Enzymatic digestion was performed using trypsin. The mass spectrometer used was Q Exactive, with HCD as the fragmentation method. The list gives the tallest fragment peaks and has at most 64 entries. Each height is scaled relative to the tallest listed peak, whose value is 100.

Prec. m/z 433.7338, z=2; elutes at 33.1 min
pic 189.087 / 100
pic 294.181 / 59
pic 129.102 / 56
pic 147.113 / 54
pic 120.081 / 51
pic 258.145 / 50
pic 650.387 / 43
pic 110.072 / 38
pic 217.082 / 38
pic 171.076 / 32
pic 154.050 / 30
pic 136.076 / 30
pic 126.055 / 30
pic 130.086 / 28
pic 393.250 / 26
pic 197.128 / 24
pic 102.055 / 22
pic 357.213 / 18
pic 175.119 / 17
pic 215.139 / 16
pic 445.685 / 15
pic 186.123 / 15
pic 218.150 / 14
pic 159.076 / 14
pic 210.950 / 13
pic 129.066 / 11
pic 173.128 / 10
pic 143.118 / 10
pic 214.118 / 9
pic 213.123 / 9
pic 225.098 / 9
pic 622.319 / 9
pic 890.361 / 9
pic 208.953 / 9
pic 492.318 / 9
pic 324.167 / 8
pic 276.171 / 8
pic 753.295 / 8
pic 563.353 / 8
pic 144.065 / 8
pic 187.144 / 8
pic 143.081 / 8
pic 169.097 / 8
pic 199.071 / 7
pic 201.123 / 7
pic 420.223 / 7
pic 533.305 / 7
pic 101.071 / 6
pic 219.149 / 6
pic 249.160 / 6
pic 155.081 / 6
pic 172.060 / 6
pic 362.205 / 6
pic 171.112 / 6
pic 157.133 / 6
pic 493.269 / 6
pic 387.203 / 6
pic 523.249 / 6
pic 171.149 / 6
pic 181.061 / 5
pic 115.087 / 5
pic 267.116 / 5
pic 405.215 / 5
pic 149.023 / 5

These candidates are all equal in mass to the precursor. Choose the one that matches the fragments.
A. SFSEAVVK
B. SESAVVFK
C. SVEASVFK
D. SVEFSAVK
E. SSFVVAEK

B - SESAVVFK. Ion types: b and y; matched: 1 for A, 7 for B, 3 for C, 1 for D and 1 for E.

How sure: firm
Marked peaks: 102.055 E immonium, 120.081 F immonium, 129.102 y1-H2O, 130.086 y1-NH3, 147.113 y1, 189.087 a2, 199.071 b2-H2O, 217.082 b2, 258.145 SAV internal, 276.171 y2-H2O, 294.181 y2, 357.213 SAVV internal, 393.250 y3, 492.318 y4, 563.353 y5, 650.387 y6